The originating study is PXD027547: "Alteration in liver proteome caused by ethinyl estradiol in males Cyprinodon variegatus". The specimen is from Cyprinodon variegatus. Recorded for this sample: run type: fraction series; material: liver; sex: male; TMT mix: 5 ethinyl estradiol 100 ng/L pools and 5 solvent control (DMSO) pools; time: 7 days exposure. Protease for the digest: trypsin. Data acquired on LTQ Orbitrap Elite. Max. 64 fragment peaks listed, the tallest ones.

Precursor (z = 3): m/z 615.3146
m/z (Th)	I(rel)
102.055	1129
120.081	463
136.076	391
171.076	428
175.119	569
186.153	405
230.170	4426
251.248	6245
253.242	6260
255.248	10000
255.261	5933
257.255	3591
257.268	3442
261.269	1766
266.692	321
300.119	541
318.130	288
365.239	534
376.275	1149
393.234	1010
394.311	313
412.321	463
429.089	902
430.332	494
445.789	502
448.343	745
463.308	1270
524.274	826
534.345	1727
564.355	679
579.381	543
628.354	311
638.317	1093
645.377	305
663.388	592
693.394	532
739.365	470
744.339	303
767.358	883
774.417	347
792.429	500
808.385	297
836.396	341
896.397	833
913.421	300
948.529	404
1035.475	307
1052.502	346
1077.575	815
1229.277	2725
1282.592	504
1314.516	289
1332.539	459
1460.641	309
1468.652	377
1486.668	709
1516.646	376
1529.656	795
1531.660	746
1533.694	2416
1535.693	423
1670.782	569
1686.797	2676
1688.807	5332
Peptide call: [+229.1629]-YMNEEREEASK[+229.1629] (prob. 99%)
Elemental formula: C72[13C]8H128N18[15N]2O27S
Calculated mass: 1842.9188 Da
Share of listed intensity explained: 23%
Observed mass: 1842.922 Da
Residues the ladder does not order: none
Fragment annotation: 102.06: immonium E, 136.08: immonium Y, 230.17: intact tag, 365.24: a1, 376.28: y1, 393.23: b1, 463.31: y2, 524.27: b2, 534.35: y3, 638.32: b3, 645.38: y4-H2O, 663.39: y4, 739.37: a4, 767.36: b4, 774.42: y5-H2O, 792.43: y5, 896.40: b5, 948.53: y6, 1035.48: b6-NH3, 1052.50: b6, 1077.58: y7, 1468.65: b10